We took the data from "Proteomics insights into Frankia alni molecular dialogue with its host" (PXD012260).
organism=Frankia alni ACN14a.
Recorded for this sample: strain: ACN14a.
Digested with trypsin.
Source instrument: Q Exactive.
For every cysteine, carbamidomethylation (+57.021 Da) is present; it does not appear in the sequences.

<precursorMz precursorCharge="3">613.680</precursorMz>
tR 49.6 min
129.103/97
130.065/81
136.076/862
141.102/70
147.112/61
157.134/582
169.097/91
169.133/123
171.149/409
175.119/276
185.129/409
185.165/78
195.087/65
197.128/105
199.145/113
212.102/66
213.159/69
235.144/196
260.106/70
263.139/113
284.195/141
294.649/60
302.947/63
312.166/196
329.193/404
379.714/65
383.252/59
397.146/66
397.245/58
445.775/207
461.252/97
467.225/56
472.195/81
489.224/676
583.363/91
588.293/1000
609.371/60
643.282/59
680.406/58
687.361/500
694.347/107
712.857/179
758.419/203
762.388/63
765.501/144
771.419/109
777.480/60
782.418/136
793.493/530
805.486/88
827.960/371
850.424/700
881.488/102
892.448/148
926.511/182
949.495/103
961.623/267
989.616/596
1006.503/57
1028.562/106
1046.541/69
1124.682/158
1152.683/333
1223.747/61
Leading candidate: ALLERPLPVYVVCPGR
Match probability: 0.99
Formula: C84H139N23O21S
Intensity explained: 77%
Bonds covered: 11 of 15
Species: Frankia alni
Peak assignments: immonium Y 136.08, a(2) 157.13, internal PV-CO 169.13, internal VV-CO 171.15, y(1) 175.12, b(2) 185.13, internal PV 197.13, internal VV 199.15, internal VY-CO 235.14, internal VC 260.11, internal VY 263.14, y(5)++ 294.65, y(3)-NH3 312.17, y(3) 329.19, b(8)++ 445.78, y(4)-NH3 472.20, y(4) 489.22, y(5) 588.29, b(6) 680.41, y(6) 687.36, a(7) 765.50, y(13)++ 771.42, b(7) 793.49, y(14)++ 827.96, y(7) 850.42, y(8) 949.50, a(9) 961.62, b(9) 989.62, y(9) 1046.54, a(10) 1124.68, b(10) 1152.68